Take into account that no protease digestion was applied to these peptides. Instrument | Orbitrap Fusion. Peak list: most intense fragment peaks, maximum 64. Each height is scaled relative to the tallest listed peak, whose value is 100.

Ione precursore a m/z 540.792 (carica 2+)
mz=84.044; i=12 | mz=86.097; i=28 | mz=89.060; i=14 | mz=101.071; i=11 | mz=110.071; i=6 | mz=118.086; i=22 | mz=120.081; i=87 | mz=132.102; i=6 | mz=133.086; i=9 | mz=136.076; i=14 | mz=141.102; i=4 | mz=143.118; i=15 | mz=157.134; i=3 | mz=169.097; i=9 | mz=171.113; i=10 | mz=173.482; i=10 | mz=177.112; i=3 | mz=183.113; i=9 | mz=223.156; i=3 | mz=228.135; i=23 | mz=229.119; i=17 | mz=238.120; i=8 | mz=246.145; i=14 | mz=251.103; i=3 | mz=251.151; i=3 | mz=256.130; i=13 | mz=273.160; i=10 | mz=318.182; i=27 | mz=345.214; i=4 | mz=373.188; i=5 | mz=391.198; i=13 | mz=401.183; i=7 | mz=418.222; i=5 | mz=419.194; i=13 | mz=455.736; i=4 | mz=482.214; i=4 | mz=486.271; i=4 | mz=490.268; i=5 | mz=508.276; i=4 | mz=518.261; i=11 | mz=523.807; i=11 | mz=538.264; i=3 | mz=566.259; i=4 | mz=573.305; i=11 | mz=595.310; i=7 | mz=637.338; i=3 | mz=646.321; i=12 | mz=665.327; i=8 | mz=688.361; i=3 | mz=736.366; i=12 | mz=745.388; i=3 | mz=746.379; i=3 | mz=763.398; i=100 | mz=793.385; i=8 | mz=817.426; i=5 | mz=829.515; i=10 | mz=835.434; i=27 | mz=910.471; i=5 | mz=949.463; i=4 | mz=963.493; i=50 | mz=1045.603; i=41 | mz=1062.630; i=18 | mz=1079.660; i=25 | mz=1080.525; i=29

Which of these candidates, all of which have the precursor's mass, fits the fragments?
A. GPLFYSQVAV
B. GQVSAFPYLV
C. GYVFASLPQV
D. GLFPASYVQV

Best fit: D
Matching the b and y ions to the spectrum gives 4 for A, 2 for B, 5 for C and 14 for D.

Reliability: probable
Other possibilities: GIFPASYVQV (unlikely)
Peak identities (first sequence): imm Q-NH3 84.04 | imm L/I 86.10 | imm Q 101.07 | y1 118.09 | imm F 120.08 | imm Y 136.08 | int PA-CO 141.10 | a2 143.12 | int PA 169.10 | b2 171.11 | y2-H2O 228.14 | y2-NH3 229.12 | int PAS-H2O 238.12 | y2 246.15 | int SY 251.10 | int PAS 256.13 | b3 318.18 | y3 345.21 | int YVQ 391.20 | int PASY 419.19 | b5 486.27 | y4-H2O 490.27 | y4 508.28 | int PASYV 518.26 | b6 573.31 | y5 595.31 | int PASYVQ 646.32 | b7 736.37 | y7-H2O 745.39 | y7-NH3 746.38 | y7 763.40 | b8-H2O 817.43 | b8 835.43 | y8 910.47 | b9 963.49